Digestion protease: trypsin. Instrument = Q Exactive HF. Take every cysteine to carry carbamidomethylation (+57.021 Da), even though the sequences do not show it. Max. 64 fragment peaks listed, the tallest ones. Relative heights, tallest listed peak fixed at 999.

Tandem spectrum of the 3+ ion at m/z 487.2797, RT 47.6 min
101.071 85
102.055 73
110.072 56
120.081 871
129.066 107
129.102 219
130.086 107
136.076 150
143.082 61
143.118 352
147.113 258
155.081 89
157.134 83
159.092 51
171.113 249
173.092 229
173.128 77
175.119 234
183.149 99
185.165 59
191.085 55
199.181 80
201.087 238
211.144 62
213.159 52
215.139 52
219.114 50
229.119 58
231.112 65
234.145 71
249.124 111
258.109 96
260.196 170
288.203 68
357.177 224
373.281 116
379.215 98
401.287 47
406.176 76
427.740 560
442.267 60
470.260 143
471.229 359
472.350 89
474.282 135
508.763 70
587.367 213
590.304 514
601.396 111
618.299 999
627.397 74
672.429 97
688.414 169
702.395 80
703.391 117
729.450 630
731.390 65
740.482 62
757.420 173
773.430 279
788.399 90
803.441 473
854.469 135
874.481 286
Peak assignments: nothing assigned
Peptide candidates: not identified
Precursor neutral mass: 1458.817 Da